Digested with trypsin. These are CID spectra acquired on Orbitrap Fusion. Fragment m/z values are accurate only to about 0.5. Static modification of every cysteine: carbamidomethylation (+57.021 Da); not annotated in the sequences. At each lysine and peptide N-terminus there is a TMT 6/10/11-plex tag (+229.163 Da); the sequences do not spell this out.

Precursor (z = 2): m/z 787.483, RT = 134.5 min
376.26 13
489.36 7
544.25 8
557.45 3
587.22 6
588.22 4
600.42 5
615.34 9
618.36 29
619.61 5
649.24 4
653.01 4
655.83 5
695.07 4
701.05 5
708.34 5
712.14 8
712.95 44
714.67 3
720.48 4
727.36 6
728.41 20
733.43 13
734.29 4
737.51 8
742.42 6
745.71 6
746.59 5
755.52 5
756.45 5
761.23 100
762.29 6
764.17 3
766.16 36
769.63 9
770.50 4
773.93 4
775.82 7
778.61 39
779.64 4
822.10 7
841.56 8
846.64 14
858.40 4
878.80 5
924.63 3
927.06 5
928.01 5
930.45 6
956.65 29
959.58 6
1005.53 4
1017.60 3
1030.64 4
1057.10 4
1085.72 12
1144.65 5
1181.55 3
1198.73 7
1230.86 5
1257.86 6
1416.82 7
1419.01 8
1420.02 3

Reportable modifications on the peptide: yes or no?
Negative.

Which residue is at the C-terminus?
Lysine, symbol K.

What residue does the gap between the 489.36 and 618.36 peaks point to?
Subtraction gives 129.00, which matches the residue mass of glutamate (E) (129.04).

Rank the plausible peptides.
SLNALLDEIK [almost certain, 99%]

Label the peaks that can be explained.
376.26: y1 | 489.36: y2 | 618.36: y3 | 733.43: y4 | 846.64: y5 | 959.58: y6 | 1030.64: y7 | 1144.65: y8 | 1257.86: y9 | 544.25: b3 | 615.34: b4 | 728.41: b5 | 841.56: b6 | 956.65: b7 | 1085.72: b8 | 1198.73: b9 | 600.42: y3-H2O | 778.61: p-H2O²⁺ | 734.29: y4 isotope

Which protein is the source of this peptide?
Uncharacterized protein (PAPYR_3381, A0ABQ8UQP6), residues 28 to 37.

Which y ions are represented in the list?
y1, y2, y3, y4, y5, y6, y7, y8 and y9.

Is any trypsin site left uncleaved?
None.

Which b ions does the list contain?
b3, b4, b5, b6, b7, b8 and b9.